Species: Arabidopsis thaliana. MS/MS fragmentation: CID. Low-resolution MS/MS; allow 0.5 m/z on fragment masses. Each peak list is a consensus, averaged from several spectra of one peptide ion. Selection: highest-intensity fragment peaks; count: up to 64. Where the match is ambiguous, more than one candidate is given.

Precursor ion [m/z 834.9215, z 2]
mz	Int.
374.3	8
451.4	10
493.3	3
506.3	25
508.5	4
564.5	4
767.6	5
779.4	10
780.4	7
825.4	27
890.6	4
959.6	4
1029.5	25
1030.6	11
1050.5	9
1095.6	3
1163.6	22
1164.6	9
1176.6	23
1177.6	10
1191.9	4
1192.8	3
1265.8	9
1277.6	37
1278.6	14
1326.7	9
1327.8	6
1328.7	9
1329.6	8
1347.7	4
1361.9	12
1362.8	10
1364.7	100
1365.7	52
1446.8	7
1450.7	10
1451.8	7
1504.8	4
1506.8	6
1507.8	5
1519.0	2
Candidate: [iTRAQ8plex]-STFSYC[Carbamidomethyl]LPSFR
ID confidence: 99%
Also possible: none in contention
Modified residues: an iTRAQ 8-plex tag on the N-terminus and carbamidomethylation on C6 | Chemical formula: C69[13C]7H113N18[15N]O21S | Matched intensity: 38% | Order not shown by the fragments: S4-Y5, P8-S9, F10-R11
Peak identities: 506.3 [y4]; 779.4 [y6]; 1029.5 [y8]; 1176.6 [y9]; 1277.6 [y10]; 493.3 [b2]; 890.6 [b5]; 1050.5 [b6]; 1163.6 [b7]; 1347.7 [b9]; 1030.6 [y8 13C]; 1164.6 [b7 13C]; 1177.6 [y9 13C]; 1278.6 [y10 13C]